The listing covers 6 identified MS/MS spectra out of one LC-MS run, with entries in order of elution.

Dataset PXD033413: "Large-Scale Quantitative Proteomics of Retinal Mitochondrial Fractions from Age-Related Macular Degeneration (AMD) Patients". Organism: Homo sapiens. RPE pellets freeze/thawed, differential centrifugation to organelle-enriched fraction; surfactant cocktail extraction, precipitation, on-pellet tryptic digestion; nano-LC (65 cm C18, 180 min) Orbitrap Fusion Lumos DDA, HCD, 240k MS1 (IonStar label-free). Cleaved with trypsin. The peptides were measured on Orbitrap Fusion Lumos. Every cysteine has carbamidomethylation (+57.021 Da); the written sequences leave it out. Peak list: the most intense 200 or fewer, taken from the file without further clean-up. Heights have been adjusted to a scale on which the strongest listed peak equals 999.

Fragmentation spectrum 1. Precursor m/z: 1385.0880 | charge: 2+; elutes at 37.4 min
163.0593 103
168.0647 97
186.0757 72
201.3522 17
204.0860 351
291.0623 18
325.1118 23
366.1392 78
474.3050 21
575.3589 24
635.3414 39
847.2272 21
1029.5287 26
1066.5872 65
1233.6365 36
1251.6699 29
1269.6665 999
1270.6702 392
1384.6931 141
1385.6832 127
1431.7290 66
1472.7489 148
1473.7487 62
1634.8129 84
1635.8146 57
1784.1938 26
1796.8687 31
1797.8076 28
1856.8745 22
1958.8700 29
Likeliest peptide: YIN[Glycan:HexNAc2Hex8]TTLVSR
Conf.: 0.90
Elemental formula: C111H185N15O65
Annotated peaks: oxonium HexNAc-2H2O (168.0647); oxonium HexNAc-H2O (186.0757); oxonium HexNAc (204.0860); oxonium HexHexNAc (366.1392); y4 (474.3050); y5 (575.3589); Y1^2 (635.3414); Y0 (1066.5872); Y1 (1269.6665); Y1 iso1 (1270.6702); Y2 (1472.7489); Y2 iso1 (1473.7487); Y3 (1634.8129); Y3 iso1 (1635.8146); Y4 (1796.8687); Y5 (1958.8700)

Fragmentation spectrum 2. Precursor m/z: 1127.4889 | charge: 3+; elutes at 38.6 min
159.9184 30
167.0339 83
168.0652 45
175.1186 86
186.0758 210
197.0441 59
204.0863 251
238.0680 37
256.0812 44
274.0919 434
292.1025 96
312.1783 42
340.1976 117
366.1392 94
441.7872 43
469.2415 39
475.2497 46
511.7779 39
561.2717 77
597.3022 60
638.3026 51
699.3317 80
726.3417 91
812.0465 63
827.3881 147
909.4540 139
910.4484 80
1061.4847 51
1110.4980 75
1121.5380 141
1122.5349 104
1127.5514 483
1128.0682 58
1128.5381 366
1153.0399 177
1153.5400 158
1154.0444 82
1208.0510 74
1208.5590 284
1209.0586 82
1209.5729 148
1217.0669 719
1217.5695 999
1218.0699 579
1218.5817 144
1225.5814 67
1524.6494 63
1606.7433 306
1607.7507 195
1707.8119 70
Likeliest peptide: GAPNKEETPATESPDTGLYYHR + O-linked sugar of composition HexNAc1Hex1NeuAc2 (+947.323 Da) (site open)
Conf.: 0.90
Annotated peaks: oxonium HexNAc-2H2O (168.0652); y1 (175.1186); oxonium HexNAc-H2O (186.0758); oxonium HexNAc (204.0863); oxonium NeuAc-H2O (274.0919); oxonium NeuAc (292.1025); y2 (312.1783); internal PNK (340.1976); oxonium HexHexNAc (366.1392); internal PNKE (469.2415); y9^2 (561.2717); b6 (597.3022); y4 (638.3026); internal PNKEET (699.3317); b7 (726.3417); b8 (827.3881); y7 (909.4540); b20^2 (1061.4847); y9 (1121.5380); y9 iso1 (1122.5349); y20^2 (1153.0399); y20^2 iso1 (1153.5400); y20^2 iso2 (1154.0444); y10 (1208.5590); y10 iso1 (1209.5729); Y0^2 (1217.0669); Y0^2 iso1 (1217.5695); Y0^2 iso2 (1218.0699); Y0^2 iso3 (1218.5817); b12 (1225.5814); y14 (1606.7433); y14 iso1 (1607.7507); y15 (1707.8119)

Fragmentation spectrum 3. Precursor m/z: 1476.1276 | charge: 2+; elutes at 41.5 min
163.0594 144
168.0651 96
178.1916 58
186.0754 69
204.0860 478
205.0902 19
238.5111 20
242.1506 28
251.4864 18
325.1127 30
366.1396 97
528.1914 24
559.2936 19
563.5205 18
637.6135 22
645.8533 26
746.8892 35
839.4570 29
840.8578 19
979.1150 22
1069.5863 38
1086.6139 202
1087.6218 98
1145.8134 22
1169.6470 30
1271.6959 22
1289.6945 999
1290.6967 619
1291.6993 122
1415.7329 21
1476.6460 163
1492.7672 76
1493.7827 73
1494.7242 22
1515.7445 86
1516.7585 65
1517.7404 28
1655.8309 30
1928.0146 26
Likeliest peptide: LQLQLN[Glycan:HexNAc2Hex9]ETK
Conf.: 0.90
Elemental formula: C117H199N15O71
Annotated peaks: oxonium HexNAc-2H2O (168.0651); oxonium HexNAc-H2O (186.0754); oxonium HexNAc (204.0860); oxonium HexNAc iso1 (205.0902); b2 (242.1506); oxonium HexHexNAc (366.1396); oxonium Hex2HexNAc (528.1914); Y2^2 (746.8892); b7 (839.4570); Y0 (1086.6139); Y0 iso1 (1087.6218); Y1 (1289.6945); Y1 iso1 (1290.6967); Y1 iso2 (1291.6993); Y2 (1492.7672); Y2 iso1 (1493.7827)

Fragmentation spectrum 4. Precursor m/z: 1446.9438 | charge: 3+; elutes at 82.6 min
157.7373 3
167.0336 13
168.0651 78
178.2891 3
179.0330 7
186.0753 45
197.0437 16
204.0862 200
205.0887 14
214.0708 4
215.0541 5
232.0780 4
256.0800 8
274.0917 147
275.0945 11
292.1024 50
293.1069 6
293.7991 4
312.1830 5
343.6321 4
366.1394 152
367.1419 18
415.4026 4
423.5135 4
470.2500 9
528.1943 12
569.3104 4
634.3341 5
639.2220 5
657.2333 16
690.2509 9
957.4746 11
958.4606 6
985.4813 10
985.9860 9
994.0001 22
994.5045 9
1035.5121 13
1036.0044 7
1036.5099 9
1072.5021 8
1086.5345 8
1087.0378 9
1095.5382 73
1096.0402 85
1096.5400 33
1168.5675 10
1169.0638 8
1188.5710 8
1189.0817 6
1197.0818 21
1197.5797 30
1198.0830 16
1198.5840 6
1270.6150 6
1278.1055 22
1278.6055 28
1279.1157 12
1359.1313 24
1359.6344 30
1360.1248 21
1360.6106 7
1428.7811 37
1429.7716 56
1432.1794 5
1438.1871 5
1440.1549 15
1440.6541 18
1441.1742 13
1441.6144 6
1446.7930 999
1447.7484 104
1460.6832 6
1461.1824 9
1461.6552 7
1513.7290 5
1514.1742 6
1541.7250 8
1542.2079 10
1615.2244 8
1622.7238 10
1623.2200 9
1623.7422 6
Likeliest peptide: ILLTCSLNDSATEVTGHR, glycosylated (about 2352 Da of glycan, composition uncertain)
Conf.: 0.90
Annotated peaks: oxonium HexNAc-2H2O (168.0651); oxonium HexNAc-H2O (186.0753); oxonium HexNAc (204.0862); oxonium HexNAc iso1 (205.0887); oxonium NeuAc-H2O (274.0917); oxonium NeuAc-H2O iso1 (275.0945); oxonium NeuAc (292.1024); oxonium NeuAc iso1 (293.1069); y2 (312.1830); oxonium HexHexNAc (366.1394); oxonium HexHexNAc iso1 (367.1419); y4 (470.2500); oxonium Hex2HexNAc (528.1943); y5 (569.3104); oxonium HexHexNAcNeuAc (657.2333); y9 (957.4746); Y0^2 (994.0001); Y0^2 iso1 (994.5045); y10 (1072.5021); Y1^2 (1095.5382); Y1^2 iso1 (1096.0402); Y1^2 iso2 (1096.5400); Y1+Fuc^2 (1168.5675); Y1+Fuc^2 iso1 (1169.0638); b11 (1188.5710); Y2^2 (1197.0818); Y2^2 iso1 (1197.5797); Y2^2 iso2 (1198.0830); Y2^2 iso3 (1198.5840); Y3^2 (1278.1055); Y3^2 iso1 (1278.6055); Y3^2 iso2 (1279.1157); Y4^2 (1359.1313); Y4^2 iso1 (1359.6344); Y4^2 iso2 (1360.1248); Y5^2 (1440.1549); Y5^2 iso1 (1440.6541)

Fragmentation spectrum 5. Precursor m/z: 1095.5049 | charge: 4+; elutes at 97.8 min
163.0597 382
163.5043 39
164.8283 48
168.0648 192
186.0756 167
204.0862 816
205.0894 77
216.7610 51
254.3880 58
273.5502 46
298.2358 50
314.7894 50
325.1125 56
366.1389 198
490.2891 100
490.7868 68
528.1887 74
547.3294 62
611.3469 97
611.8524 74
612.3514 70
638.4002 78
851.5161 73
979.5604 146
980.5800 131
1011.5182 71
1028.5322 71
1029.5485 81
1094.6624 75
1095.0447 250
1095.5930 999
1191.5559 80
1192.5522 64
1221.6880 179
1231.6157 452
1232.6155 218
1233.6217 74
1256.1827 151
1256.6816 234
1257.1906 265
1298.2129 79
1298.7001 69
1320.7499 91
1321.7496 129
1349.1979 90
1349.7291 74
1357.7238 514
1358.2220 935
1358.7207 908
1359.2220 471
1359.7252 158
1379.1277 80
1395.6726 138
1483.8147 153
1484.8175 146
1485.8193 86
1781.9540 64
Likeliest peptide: ARPVITVNAGLEVYPSILNQDNK with an N-glycan of about 1867 Da, composition not settled, taking the precursor as the M+1 isotope peak
Conf.: 0.90
Annotated peaks: oxonium HexNAc-2H2O (168.0648); oxonium HexNAc-H2O (186.0756); oxonium HexNAc (204.0862); oxonium HexNAc iso1 (205.0894); oxonium HexHexNAc (366.1389); b10^2 (490.2891); b10^2 iso1 (490.7868); oxonium Hex2HexNAc (528.1887); b12^2 (611.3469); b12^2 iso1 (611.8524); b12^2 iso2 (612.3514); b6 (638.4002); b8 (851.5161); b10 (979.5604); y9-17 (1011.5182); y9 (1028.5322); b12 (1221.6880); Y0^2 (1256.1827); Y0^2 iso1 (1256.6816); Y0^2 iso2 (1257.1906); b13 (1320.7499); b13 iso1 (1321.7496); Y1^2 (1357.7238); Y1^2 iso1 (1358.2220); Y1^2 iso2 (1358.7207); Y1^2 iso3 (1359.2220); b14 (1483.8147); b14 iso1 (1484.8175); b14 iso2 (1485.8193)

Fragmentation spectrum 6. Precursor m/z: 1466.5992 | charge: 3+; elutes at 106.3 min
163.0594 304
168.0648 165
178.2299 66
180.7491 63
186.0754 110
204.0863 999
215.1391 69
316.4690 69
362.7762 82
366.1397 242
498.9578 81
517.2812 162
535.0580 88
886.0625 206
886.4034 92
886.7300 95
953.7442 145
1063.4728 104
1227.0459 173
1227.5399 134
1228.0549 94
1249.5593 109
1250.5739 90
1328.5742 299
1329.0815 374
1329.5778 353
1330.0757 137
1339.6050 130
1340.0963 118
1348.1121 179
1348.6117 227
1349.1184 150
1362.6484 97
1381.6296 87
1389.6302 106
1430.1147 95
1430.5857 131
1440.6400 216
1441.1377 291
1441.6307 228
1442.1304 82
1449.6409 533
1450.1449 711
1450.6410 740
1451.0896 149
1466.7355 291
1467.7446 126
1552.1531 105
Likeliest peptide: ELPGVCN[Glycan:HexNAc2Hex8]ETMMALWEECKPCLK
Conf.: 0.90
Elemental formula: C178H289N31O86S5
Annotated peaks: oxonium HexNAc-2H2O (168.0648); oxonium HexNAc-H2O (186.0754); oxonium HexNAc (204.0863); a2 (215.1391); oxonium HexHexNAc (366.1397); y4 (517.2812); y8 (1063.4728); y20^2 (1227.0459); y20^2 iso1 (1227.5399); y9 (1249.5593); Y0^2 (1348.1121); Y0^2 iso1 (1348.6117); Y0^2 iso2 (1349.1184); y10 (1362.6484); Y1^2 (1449.6409); Y1^2 iso1 (1450.1449); Y1^2 iso2 (1450.6410)